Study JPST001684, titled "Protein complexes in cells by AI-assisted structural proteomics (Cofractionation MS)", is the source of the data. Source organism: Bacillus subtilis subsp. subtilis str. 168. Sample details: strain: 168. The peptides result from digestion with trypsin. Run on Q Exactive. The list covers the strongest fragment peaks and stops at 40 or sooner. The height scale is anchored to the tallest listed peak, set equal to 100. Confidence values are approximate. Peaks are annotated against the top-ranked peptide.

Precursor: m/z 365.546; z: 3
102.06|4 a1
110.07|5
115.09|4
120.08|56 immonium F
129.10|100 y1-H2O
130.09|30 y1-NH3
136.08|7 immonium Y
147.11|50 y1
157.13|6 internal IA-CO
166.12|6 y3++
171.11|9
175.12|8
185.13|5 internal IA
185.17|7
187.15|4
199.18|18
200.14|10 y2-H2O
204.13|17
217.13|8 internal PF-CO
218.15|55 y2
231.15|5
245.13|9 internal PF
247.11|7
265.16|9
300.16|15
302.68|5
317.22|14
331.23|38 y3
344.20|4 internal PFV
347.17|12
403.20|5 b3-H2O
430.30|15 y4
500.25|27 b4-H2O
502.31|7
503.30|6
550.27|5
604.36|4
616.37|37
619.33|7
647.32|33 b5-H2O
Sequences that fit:
1. EYKPFVIAK - near certain, 99%
Monoisotopic mass: 1093.6172 Da; Bonds covered: 4 of 8; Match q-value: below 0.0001; From protein: Flavohemoprotein (hmp, P49852); Location: 153-161; Residues the ladder does not order: E1-F5